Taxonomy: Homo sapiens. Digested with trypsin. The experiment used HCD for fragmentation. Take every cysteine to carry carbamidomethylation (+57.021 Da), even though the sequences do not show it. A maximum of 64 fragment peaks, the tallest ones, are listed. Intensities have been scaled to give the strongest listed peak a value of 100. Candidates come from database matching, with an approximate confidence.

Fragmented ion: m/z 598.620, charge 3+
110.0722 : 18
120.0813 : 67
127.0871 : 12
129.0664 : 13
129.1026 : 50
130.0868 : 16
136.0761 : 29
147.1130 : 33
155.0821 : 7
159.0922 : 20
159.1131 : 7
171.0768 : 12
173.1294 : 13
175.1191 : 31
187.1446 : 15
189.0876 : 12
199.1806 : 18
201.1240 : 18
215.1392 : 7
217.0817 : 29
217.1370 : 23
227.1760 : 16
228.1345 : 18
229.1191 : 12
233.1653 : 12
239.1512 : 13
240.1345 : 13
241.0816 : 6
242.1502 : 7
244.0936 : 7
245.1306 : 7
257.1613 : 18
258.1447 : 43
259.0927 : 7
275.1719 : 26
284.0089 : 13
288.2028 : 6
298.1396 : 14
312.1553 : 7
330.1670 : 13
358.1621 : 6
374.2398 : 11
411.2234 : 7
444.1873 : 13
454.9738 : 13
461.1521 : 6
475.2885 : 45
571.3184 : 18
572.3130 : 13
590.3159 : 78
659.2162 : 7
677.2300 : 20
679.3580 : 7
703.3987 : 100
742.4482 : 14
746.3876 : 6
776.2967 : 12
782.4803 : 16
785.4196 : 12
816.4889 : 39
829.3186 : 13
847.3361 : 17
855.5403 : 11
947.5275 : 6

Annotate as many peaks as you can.
147.1130 -> y1 +K, 275.1719 -> y2 +Q, 374.2398 -> y3 +V, 475.2885 -> y4 +T, 590.3159 -> y5 +D, 703.3987 -> y6 +L, 816.4889 -> y7 +L, 947.5275 -> y8 +M, 217.0817 -> b2 +TD, 677.2300 -> b6, 776.2967 -> b7 +V, 847.3361 -> b8 +A, 129.1026 -> y1-H2O, 130.0868 -> y1-NH3, 257.1613 -> y2-H2O, 258.1447 -> y2-NH3, 572.3130 -> y5-H2O, 679.3580 -> y12-H2O^2, 659.2162 -> b6-H2O, 829.3186 -> b8-H2O, 189.0876 -> a2, 173.1294 -> internal TV-CO, 199.1806 -> internal LL-CO, 201.1240 -> internal TV, 217.1370 -> internal ML-CO, 227.1760 -> internal LL, 228.1345 -> internal VQ, 229.1191 -> internal EV, 241.0816 -> internal EE-H2O, 245.1306 -> internal ML, 259.0927 -> internal EE, 312.1553 -> internal LDT-H2O, 330.1670 -> internal LDT, 358.1621 -> internal EEV, 461.1521 -> internal SDEE

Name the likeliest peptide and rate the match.
TDSDEEVAMLLDTVQK
Est. probability: 0.99

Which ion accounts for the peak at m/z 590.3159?
At m/z 590.3159 the ion is y5, which denotes the last 5 residues (DTVQK), charge 1+.

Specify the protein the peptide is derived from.
Condensin-2 complex subunit G2 (NCAPG2, Q86XI2), residues 941 to 956.

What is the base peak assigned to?
m/z 703.3987 represents y6, namely the last 6 residues (LDTVQK), charge 1+.